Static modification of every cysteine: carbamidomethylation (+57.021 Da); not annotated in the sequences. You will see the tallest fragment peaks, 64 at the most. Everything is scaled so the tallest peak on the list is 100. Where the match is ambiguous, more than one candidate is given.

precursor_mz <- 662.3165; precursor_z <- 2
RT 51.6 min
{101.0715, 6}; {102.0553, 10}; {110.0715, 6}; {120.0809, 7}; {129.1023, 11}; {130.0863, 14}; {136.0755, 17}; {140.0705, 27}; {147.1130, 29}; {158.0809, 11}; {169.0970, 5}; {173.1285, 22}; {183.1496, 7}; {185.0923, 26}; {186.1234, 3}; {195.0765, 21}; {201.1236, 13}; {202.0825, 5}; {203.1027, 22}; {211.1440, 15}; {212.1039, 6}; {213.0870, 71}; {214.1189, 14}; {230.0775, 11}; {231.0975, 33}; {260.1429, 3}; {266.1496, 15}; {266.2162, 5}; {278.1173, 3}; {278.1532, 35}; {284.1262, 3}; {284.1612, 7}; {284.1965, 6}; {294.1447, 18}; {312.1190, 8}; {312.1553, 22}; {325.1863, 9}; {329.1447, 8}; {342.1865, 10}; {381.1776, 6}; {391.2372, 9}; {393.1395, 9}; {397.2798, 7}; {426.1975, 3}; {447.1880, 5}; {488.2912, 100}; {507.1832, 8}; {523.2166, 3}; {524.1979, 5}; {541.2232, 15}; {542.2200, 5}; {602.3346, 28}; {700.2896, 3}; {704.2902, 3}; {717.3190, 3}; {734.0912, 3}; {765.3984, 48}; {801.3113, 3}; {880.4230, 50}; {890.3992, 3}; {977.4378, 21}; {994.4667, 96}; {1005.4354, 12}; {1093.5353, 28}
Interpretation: ETVNDYNPLMK
ID confidence: high
Mods: none; Calculated mass: 1322.6177 Da; Precursor mass error: +0.6 ppm; Explained intensity: 78%; Backbone bonds with an ion: 9 of 10; Source protein: Cytoplasmic dynein 1 heavy chain 1 (DYNC1H1, Q14204); Position in protein: 327-337; Neutral mass: 1322.618 Da; Residues the ladder does not order: E1-T2
Peak labels:
a1+: 102.0553
y1-H2O+: 129.1023
y1-NH3+: 130.0863
Y immonium: 136.0755
y1+: 147.1130
internal TV-CO: 173.1285
internal PL-CO: 183.1496
internal VN-CO: 186.1234
internal TV: 201.1236
internal ND-CO: 202.0825
a2+: 203.1027
internal PL: 211.1440
internal NP: 212.1039
b2-H2O+: 213.0870
internal VN: 214.1189
internal ND: 230.0775
b2+: 231.0975
y2-H2O+: 260.1429
y2+: 278.1532
b3-H2O+: 312.1553
internal NPL: 325.1863
internal VND: 329.1447
internal PLM: 342.1865
y3+: 391.2372
internal NDY: 393.1395
b4-H2O+: 426.1975
y4+: 488.2912
internal NDYN: 507.1832
b5-H2O+: 541.2232
y5+: 602.3346
b6-H2O+: 704.2902
y6+: 765.3984
y7+: 880.4230
y8-NH3+: 977.4378
y8+: 994.4667
y9+: 1093.5353

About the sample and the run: The sample is from Homo sapiens. Experimental condition: strain: HCA2-hTert; material: primary fibroblasts; genotype: ATG7 knockout; treatment: heavy SILAC labeling (13C6 Arg, 13C6 Lys); time: 6 days of labeling; medium: SILAC MEM with 15% dialyzed FBS; setting: confluent quiescent culture. Frag. method: HCD.